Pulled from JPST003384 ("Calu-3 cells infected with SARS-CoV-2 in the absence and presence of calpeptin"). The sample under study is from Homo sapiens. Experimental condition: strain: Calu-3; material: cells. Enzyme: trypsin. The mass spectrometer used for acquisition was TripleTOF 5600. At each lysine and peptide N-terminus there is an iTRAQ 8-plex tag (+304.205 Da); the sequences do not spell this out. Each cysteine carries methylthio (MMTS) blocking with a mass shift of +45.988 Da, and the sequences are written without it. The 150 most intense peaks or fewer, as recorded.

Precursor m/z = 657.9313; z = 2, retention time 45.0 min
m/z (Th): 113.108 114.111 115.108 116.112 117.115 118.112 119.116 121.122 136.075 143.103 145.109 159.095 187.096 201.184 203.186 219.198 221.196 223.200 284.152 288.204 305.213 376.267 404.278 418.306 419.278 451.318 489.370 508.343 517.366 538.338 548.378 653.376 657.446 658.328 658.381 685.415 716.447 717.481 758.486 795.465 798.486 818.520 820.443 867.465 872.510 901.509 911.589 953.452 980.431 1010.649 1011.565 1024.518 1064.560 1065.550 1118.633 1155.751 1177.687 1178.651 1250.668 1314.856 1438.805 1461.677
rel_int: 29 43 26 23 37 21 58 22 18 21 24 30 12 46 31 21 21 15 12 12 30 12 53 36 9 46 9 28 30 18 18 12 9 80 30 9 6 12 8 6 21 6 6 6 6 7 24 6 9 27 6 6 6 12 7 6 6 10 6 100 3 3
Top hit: VIVGTIRPR (confidence 0.45); alternatively something else (confidence 0.55)
Marked peaks:
reporter: 113.11
reporter: 114.11
reporter: 115.11
reporter: 116.11
reporter: 117.12
reporter: 118.11
reporter: 119.12
reporter: 121.12
whole tag: 305.21
b1: 404.28
a2: 489.37
b2: 517.37
y7: 798.49
y8: 911.59
p: 1314.86